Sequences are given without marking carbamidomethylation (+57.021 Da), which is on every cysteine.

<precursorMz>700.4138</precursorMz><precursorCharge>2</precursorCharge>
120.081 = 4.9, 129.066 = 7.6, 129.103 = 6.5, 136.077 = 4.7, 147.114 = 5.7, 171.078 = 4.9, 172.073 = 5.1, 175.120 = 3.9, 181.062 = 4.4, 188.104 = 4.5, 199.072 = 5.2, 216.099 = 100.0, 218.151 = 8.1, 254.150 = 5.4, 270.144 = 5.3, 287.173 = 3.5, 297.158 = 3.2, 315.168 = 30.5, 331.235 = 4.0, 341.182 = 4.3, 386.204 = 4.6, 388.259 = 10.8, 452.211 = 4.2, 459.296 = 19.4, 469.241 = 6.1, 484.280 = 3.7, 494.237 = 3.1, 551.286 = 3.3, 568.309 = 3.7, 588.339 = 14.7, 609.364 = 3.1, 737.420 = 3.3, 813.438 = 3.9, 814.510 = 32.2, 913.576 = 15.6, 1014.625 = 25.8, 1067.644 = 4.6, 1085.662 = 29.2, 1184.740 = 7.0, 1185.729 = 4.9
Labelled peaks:
internal-AG 129.066
y1-18 129.103
y1 147.114
a2 188.104
b2-17 199.072
b2 216.099
y2 218.151
a3 287.173
b3-18 297.158
b3 315.168
y3 331.235
b4 386.204
y4 388.259
y5 459.296
b5-18 469.241
b6-18 568.309
y6 588.339
y8 814.510
y9 913.576
y10 1014.625
y11-18 1067.644
y11 1085.662
y12 1184.740
Match: TNVATVLLEAGLAK (prob. 99%)
Chemical formula: C62H110N16O20
Intensity explained: 83%
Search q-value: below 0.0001
Neutral mass: 1398.813 Da
Order not fixed by the main ion series: T1-N2

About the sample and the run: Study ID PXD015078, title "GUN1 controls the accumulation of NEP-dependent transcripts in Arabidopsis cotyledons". Organism(s): Arabidopsis thaliana. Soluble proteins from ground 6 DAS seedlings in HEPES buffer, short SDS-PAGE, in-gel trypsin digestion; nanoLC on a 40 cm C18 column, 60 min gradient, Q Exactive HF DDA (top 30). Sample details: strain: Col-0; genotype: wild type; material: seedlings (cotyledons); treatment: none (no lincomycin); time: 6 days after sowing; extract: soluble protein fraction. Proteolysis: trypsin.